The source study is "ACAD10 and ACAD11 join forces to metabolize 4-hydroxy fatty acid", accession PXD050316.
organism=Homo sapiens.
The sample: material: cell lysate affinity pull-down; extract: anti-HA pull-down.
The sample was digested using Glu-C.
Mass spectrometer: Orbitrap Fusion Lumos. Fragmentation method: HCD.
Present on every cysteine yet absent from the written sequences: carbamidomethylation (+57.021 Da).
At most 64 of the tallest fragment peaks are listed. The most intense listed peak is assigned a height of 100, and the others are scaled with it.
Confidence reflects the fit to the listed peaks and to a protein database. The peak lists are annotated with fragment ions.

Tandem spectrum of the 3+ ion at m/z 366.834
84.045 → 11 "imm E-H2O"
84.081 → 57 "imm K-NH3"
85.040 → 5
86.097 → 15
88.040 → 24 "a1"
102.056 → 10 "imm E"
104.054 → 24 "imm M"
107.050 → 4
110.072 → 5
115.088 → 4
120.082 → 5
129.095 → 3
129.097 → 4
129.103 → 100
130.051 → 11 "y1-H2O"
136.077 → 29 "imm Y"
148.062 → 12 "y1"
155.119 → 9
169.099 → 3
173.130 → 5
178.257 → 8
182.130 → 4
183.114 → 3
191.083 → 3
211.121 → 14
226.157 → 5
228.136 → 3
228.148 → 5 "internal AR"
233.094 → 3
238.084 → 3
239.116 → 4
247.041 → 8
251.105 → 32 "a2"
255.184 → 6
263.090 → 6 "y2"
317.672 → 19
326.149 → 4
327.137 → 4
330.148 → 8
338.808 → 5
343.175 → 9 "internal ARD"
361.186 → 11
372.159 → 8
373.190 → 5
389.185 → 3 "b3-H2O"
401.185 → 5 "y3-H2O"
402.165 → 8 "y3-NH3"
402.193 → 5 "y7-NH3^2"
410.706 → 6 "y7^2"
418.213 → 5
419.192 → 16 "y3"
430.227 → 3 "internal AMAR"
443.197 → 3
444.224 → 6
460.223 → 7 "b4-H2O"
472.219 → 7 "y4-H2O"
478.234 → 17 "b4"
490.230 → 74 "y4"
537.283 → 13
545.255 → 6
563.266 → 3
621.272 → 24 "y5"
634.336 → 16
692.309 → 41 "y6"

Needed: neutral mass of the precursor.
Multiplying (m/z − 1.00728) by 3 gives a neutral mass of 1097.480 Da.

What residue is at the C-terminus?
E, that is, glutamate.

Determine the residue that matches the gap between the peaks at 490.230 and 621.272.
Taking the difference yields 131.042, in agreement with methionine (M), residue mass 131.040.

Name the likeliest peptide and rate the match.
DYKAMARDE [0.99]

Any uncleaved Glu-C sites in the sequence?
No site was missed.

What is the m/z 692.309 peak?
The m/z 692.309 peak is y6, meaning the last 6 residues (AMARDE), charge 1+.